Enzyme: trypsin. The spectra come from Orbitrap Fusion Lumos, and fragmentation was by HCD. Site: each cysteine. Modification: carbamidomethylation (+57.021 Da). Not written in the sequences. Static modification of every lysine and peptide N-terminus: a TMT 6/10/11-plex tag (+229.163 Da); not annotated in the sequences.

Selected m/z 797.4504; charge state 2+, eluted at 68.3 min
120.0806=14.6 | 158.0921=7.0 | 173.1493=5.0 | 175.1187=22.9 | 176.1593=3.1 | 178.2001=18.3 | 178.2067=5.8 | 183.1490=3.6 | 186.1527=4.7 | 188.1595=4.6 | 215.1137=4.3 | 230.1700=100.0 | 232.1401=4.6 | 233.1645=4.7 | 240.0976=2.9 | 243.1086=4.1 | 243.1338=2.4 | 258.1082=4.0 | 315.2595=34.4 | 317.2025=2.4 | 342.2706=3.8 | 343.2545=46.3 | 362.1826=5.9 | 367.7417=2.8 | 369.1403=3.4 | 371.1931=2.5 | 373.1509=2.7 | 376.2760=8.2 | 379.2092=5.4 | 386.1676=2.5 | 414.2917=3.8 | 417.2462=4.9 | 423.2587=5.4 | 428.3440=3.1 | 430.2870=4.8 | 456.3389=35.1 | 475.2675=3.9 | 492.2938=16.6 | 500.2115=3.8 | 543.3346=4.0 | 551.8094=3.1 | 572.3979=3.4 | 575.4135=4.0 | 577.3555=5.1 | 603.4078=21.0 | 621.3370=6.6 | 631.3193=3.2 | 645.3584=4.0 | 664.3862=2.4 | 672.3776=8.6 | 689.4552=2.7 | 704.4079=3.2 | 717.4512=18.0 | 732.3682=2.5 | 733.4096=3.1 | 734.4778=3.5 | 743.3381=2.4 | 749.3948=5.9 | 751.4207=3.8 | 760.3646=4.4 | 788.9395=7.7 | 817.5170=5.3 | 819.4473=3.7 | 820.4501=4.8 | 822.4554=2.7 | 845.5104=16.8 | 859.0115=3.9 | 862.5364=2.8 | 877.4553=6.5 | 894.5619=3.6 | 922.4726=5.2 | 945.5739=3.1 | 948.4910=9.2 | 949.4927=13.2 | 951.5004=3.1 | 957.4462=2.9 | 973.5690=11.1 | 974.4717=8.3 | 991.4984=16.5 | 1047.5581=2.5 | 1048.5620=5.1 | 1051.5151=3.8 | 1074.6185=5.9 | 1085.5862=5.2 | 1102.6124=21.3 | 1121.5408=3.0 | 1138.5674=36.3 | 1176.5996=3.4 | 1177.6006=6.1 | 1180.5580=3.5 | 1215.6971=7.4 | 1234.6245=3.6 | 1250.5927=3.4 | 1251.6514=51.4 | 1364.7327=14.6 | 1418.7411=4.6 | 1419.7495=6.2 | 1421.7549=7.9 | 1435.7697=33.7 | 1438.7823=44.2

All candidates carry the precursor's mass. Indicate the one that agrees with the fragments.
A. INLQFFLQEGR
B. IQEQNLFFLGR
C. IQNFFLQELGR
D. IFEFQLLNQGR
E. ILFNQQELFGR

E, that is, ILFNQQELFGR. Totals of matched b and y ions: 6 for A, 6 for B, 4 for C, 4 for D and 18 for E.

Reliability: 99%
Ion assignments: intact tag = 230.1700; y10 = 1251.6514; b1 = 343.2545; y9 = 1138.5674; b2 = 456.3389; a1 = 315.2595; y1 = 175.1187; b7 = 1102.6124; b3 = 603.4078; b4 = 717.4512; b5 = 845.5104; y4 = 492.2938; y8 = 991.4984; immonium F = 120.0806; b6 = 973.5690; y8-NH3 = 974.4717; prec-NH3(2+) = 788.9395; b8 = 1215.6971; y1-NH3 = 158.0921; y5 = 621.3370; y7 = 877.4553; y3-NH3 = 362.1826; a7 = 1074.6185; y6 = 749.3948; y3 = 379.2092; a5 = 817.5170; b7-NH3 = 1085.5862; y2 = 232.1401; y2-NH3 = 215.1137; internal NQ = 243.1086; internal QE = 258.1082; a3 = 575.4135; y4-NH3 = 475.2675; internal NQQE = 500.2115; y10-NH3 = 1234.6245; a2 = 428.3440; a6 = 945.5739; y9-NH3 = 1121.5408; internal QE-H2O = 240.0976; a4 = 689.4552; internal QQE = 386.1676; y6-NH3 = 732.3682; internal QEL = 371.1931; internal EL = 243.1338
Likely also present: IAEEFEVELER, 2+, precursor 796.92. Ions: b2 = 414.2917; y3 = 417.2462; b3 = 543.3346; y5 = 645.3584; b4 = 672.3776; b5 = 819.4473; b6 = 948.4910; b7 = 1047.5581; b8 = 1176.5996; y10 = 1250.5927